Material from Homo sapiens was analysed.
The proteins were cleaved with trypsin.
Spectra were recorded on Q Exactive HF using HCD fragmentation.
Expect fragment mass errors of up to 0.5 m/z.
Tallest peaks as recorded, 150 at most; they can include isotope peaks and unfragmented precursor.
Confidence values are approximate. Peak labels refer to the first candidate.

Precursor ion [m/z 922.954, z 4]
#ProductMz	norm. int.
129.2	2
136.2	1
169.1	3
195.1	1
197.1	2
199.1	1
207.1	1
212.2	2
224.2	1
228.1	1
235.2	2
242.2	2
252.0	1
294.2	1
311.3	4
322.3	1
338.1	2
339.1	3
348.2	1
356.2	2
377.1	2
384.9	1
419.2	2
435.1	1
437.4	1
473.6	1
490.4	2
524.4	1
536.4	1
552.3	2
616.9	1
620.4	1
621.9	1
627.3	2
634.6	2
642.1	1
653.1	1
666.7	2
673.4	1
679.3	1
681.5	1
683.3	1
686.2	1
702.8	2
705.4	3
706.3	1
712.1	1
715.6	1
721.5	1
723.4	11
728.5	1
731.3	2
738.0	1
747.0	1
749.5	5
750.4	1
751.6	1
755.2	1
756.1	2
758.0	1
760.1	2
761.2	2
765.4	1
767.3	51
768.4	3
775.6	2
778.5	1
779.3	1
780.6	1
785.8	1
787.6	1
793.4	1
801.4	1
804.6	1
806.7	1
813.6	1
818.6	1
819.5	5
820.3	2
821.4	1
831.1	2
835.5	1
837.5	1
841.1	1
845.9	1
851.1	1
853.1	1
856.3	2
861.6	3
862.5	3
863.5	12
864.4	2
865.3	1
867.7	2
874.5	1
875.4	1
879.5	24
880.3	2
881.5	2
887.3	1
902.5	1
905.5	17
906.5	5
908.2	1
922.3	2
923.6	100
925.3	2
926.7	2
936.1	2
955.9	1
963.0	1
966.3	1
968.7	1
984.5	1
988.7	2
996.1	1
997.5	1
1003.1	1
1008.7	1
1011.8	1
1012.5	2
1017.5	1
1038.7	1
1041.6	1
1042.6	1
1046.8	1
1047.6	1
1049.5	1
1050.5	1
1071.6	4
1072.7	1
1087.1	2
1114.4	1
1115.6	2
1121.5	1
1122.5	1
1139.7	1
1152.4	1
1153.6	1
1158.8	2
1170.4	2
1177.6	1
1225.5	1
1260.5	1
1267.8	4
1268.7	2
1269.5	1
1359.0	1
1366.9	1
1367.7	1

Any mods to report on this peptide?
Yes. Modification list: carbamidomethylation on C14.

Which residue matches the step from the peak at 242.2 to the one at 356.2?
A difference of 114.0 is observed; it matches asparagine (N), residue mass 114.0.

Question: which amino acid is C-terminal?
That is lysine (K).

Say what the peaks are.
419.2 y4; 490.4 y5; 627.3 y6; 984.5 y9; 1071.6 y10; 879.5 y24+++; 242.2 b2; 356.2 b3; 552.3 b5; 793.4 b8; 224.2 b2-H2O; 1072.7 y10 isotope

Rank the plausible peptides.
* KLNPVPGSYPTQSC[+57.0215]HPHLSPSHPVSQTQHASGQK - 0.99

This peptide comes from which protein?
Rhomboid domain-containing protein 2 (RHBDD2, Q6NTF9), residues 246 to 279.

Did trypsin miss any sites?
1 (after K1).